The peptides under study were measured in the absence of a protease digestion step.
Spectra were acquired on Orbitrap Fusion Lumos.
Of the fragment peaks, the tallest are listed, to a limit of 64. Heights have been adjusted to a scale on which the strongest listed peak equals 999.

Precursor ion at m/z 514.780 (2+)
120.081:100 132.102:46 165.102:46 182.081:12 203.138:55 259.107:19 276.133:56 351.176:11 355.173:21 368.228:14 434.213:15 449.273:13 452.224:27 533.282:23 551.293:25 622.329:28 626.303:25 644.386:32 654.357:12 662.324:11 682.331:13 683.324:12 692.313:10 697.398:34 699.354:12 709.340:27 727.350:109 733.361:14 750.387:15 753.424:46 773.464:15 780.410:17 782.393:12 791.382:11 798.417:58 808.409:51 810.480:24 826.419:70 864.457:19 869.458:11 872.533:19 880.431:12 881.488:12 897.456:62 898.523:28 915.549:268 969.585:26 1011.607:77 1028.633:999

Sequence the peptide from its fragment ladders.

Precursor m/z 514.780 at 2+ works out to 1027.545 Da neutral mass.

y ions, from the C-terminus, starting at water plus a proton (19.018):
y1 132.102: +113.084 = L/I
y2 203.138: +71.036 = A
y? 654.357: +451.219 = an unread stretch
y? 753.424: +99.067 = V
y? 881.488: +128.064 = Q
Last y ion to whole peptide (MH+): 147.06 = F

We read the b series from the N-terminus, starting from a proton (1.007):
b2 276.133: +275.126 = a gap (could be F + Q, or K + M(+15.99), in either order)
b? 626.303: +350.170 = an unread stretch
b? 727.350: +101.047 = T
b? 826.419: +99.069 = V
b? 897.456: +71.037 = A
(MH+ - H2O) less the final b ion: 113.09 = L/I

Given the precursor mass, the b ion at 626.303 and the y ion at 654.357 break bonds that are 251.10 apart: a gap (could be H + N, in either order)

So far the sequence reads FQV[gap 251.10]TVAL, with masses in place of the unread parts. L is written for L/I.

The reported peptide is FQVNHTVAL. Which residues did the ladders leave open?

The gap of 251.10 is NH, calculated 251.102.
Peptide mass: 1027.545 Da (calculated).

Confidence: very high, 99%
Fragment matches: 132.102 y1, 203.138 y2, 654.357 y6, 753.424 y7, 881.488 y8, 276.133 b2, 626.303 b5, 727.350 b6, 826.419 b7, 897.456 b8, 864.457 y8-17, 259.107 b2-17, 709.340 b6-18, 355.173 b6-18^2, 808.409 b7-18, 880.431 b8-17, 699.354 a6, 869.458 a8, 351.176 int(VNH), 452.224 int(VNHT), 120.081 imm F